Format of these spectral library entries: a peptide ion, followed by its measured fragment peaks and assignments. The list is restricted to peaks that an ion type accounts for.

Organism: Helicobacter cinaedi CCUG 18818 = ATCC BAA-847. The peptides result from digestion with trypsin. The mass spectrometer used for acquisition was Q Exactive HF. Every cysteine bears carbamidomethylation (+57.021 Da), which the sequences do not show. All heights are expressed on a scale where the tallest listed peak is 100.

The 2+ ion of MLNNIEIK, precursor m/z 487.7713
104.053 32 immonium M
129.102 27 y1-H2O
130.086 12 y1-NH3
147.113 19 y1
200.139 5 int(LN-CO)
215.139 3 int(IE-CO)
217.137 100 a2
228.134 16 int(LN)
229.093 24 int(NN)
242.186 2 y2-H2O
243.135 5 int(IE)
245.132 9 b2
260.197 23 y2
342.176 23 int(LNN)
356.217 2 int(IEI)
357.176 6 int(NIE)
371.229 17 y3-H2O
389.239 12 y3
455.263 3 int(LNNI)
471.219 23 int(NNIE)
502.324 10 y4
599.342 3 y5-NH3
616.367 10 y5
713.385 9 y6-NH3
730.409 47 y6
826.465 4 y7-NH3
843.492 23 y7
Reliability: 99%

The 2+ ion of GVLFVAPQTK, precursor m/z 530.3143
101.071 3 immonium Q
120.081 26 immonium F
129.102 47 a2
130.086 5 y1-NH3
143.118 3 int(VA-CO)
147.113 9 y1
157.097 21 b2
169.098 3 int(AP)
171.113 3 int(VA)
198.124 4 int(PQ-CO)
219.149 9 int(FV-CO)
226.118 25 int(PQ)
230.149 5 y2-H2O
233.165 29 int(LF-CO)
247.144 6 int(FV)
248.161 15 y2
261.160 16 int(LF)
270.181 31 b3
297.157 3 int(APQ)
309.156 3 int(PQT-H2O)
318.181 3 int(FVA)
327.166 13 int(PQT)
358.209 6 y3-H2O
359.193 5 y3-NH3
360.228 4 int(VLF)
376.218 5 y3
389.253 4 a4
398.204 4 int(APQT)
417.249 4 b4
455.261 9 y4-H2O
473.272 100 y4
526.299 9 y5-H2O
544.309 55 y5
643.377 52 y6
790.445 39 y7
903.530 10 y8
Reliability: 99%

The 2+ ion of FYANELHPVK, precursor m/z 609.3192
110.071 18 immonium H
120.081 84 immonium F
129.102 8 y1-H2O
130.086 6 y1-NH3
136.076 87 immonium Y
147.113 15 y1
169.133 10 int(PV-CO)
186.086 4 int(AN)
197.128 7 int(PV)
223.156 2 int(LH-CO)
235.120 7 int(HP)
244.093 4 int(NE)
246.181 6 y2
251.150 2 int(LH)
283.144 100 a2
311.139 25 b2
315.129 8 int(ANE)
325.225 2 y3-H2O
334.187 3 int(HPV)
343.234 43 y3
357.176 3 int(NEL)
380.193 4 int(ELH)
382.177 3 b3
418.737 2 y7^2+
428.214 5 int(ANEL)
462.282 14 y4-H2O
480.293 14 y4
494.233 9 int(NELH)
535.784 3 y9^2+
593.376 10 y5
625.264 2 b5
704.407 3 y6-H2O
722.421 8 y6
836.460 20 y7
875.399 3 b7
890.468 6 y8-NH3
907.499 58 y8
1070.558 12 y9
Reliability: 99%

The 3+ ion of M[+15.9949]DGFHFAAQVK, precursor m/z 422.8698
101.071 14 immonium Q
110.072 71 immonium H
120.081 100 immonium F
129.102 64 y1-H2O
130.086 40 y1-NH3
147.113 39 y1
191.118 6 int(FA-CO)
199.072 6 b2-CH4SO
200.104 15 int(AQ)
219.113 7 int(FA)
246.182 26 y2
256.092 9 b3-CH4SO
271.141 18 int(AAQ)
285.135 6 int(FH)
342.157 5 int(GFH)
356.229 8 y3-H2O
357.213 15 y3-NH3
374.240 6 y3
400.723 21 y7^2+
418.208 7 int(FAAQ)
445.277 30 y4
516.314 38 y5
540.218 9 b5-CH4SO
663.383 28 y6
800.442 5 y7
Reliability: 99%

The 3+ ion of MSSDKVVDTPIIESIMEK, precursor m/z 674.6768
104.053 30 immonium M
129.102 44 y1-H2O
130.086 13 y1-NH3
147.113 27 y1
173.128 39 int(SI-CO)
183.149 56 int(PI-CO)
191.085 22 a2
201.123 36 int(SI)
211.144 29 int(PI)
215.139 16 int(IE-CO)
219.079 17 b2
243.133 14 int(IE)
244.130 12 int(DK)
258.144 15 y2-H2O
261.091 12 int(ME)
276.155 18 y2
312.156 17 int(IES-H2O)
330.166 20 int(IES)
407.196 39 y3
461.208 10 int(ESIM)
520.282 11 y4
530.291 14 y9^2+
549.234 11 b5
607.312 42 y5
648.304 29 b6
718.343 14 y6-H2O
736.353 56 y6
849.437 100 y7
862.395 15 b8
893.475 42 y16-H2O^2+
945.431 21 b9-H2O
962.526 27 y8
963.442 34 b9
1059.571 26 y9
Reliability: 99%

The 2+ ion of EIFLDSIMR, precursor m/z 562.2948
102.055 4 a1
104.053 1 immonium M
120.081 85 immonium F
158.092 2 y1-NH3
173.128 1 int(SI-CO)
175.119 19 y1
201.123 3 int(SI)
203.066 2 int(DS)
215.139 91 a2
225.123 7 b2-H2O
229.118 2 int(LD)
233.165 27 int(IF-CO)
243.133 19 b2
261.160 8 int(IF)
289.132 13 y2-NH3
298.140 5 int(LDS-H2O)
306.159 8 y2
316.151 6 int(LDS)
372.191 7 b3-H2O
376.186 6 int(FLD)
390.200 3 b3
419.246 5 y3
463.219 2 int(FLDS)
489.248 2 y4-NH3
506.275 63 y4
603.290 6 y5-H2O
604.280 4 y5-NH3
621.302 100 y5
716.380 2 y6-H2O
717.365 2 y6-NH3
734.386 52 y6
864.427 4 y7-NH3
881.455 86 y7
Reliability: 99%